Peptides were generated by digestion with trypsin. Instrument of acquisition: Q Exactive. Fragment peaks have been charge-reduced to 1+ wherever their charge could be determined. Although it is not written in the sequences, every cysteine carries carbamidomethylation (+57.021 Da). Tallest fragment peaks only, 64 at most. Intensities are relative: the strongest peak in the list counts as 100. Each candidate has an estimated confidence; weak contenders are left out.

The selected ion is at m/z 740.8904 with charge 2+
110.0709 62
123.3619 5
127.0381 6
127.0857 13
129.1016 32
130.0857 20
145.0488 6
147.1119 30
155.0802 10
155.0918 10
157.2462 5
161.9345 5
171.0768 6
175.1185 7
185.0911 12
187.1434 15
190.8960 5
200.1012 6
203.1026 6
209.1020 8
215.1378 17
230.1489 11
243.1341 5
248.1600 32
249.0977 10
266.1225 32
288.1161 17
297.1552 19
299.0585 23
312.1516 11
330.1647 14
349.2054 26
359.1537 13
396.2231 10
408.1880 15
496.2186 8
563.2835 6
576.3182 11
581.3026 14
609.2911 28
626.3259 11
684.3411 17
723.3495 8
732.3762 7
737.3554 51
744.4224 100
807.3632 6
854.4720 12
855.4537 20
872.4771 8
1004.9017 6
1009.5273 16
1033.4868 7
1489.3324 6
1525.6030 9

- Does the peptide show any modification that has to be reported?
  None to report.

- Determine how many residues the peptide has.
  Residue count: 14.

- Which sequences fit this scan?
  ITDAAHQPAQVTTK - 99%

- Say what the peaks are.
  immonium H at 110.0709, y1-H2O at 129.1016, y1-NH3 at 130.0857, y1 at 147.1119, TT-H2O internal at 185.0911, a2 at 187.1434, AQ internal at 200.1012, TT internal at 203.1026, AH internal at 209.1020, b2 at 215.1378, y2-H2O at 230.1489, y2 at 248.1600, HQ internal at 266.1225, TDA internal at 288.1161, QPA internal at 297.1552, b3-H2O at 312.1516, b3 at 330.1647, y3 at 349.2054, TDAA internal at 359.1537, PAQV internal at 396.2231, y11²⁺ at 576.3182, a6 at 581.3026, b6 at 609.2911, y13²⁺ at 684.3411, parent-NH3²⁺ at 732.3762, b7 at 737.3554, y7 at 744.4224, y8-H2O at 854.4720, y8-NH3 at 855.4537, y8 at 872.4771, y9 at 1009.5273, b10 at 1033.4868

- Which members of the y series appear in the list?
  y1, y2, y3, y7, y8, y9, y11 and y13.

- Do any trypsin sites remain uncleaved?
  None.

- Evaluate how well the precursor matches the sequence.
  The computed m/z is 740.8914; the error is therefore -1.3 ppm.